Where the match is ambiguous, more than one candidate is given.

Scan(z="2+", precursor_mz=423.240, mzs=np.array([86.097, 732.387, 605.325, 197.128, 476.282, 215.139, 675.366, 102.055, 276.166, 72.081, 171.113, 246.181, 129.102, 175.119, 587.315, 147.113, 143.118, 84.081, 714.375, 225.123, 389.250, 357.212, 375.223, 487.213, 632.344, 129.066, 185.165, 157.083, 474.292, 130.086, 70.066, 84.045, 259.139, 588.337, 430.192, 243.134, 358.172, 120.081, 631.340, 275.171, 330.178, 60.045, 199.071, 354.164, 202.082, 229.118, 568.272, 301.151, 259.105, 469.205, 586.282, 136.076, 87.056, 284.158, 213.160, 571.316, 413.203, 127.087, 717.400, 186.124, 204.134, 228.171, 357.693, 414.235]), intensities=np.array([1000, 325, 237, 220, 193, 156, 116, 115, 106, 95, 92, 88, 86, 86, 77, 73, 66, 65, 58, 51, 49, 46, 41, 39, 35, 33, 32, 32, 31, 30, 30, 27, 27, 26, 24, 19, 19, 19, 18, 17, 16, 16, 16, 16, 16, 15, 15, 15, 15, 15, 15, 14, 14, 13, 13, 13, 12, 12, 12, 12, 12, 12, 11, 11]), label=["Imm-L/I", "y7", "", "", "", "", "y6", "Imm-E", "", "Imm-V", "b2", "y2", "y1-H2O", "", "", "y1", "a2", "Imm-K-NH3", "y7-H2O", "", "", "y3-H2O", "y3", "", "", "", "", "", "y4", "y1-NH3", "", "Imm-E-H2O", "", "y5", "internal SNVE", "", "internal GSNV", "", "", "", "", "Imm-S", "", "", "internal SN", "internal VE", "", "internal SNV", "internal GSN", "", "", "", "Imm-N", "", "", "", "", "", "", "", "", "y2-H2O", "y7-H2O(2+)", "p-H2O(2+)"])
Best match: LGSNVEVK, probability 0.99
Molecular formula: C36H64N10O13 | Calculated monoisotopic mass: 844.4654 Da | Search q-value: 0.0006 | Protein: ABC uptake transporter, substrate-binding protein (NVIE_024150, A0A060HND3) | Residues: 80-87 | Taxon: Nitrososphaera viennensis | Measured neutral mass: 844.465 Da | Cleavage: one end was not made by the enzyme | Order taken from the database: none

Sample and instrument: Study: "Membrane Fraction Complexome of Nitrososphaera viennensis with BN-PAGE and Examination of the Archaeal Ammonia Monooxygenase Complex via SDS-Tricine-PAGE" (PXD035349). The biological material was derived from Nitrososphaera viennensis EN76. The sample: strain: EN76; material: membrane fraction; medium: freshwater medium with ammonium chloride and pyruvate; setting: continuous bioreactor culture; extract: n-dodecyl-beta-D-maltoside solubilised membrane proteins, gel bands. Digestion of the proteins employed trypsin. The spectra were recorded on Q Exactive HF. Where isotope peaks gave a fragment's charge, it was converted to its singly charged m/z.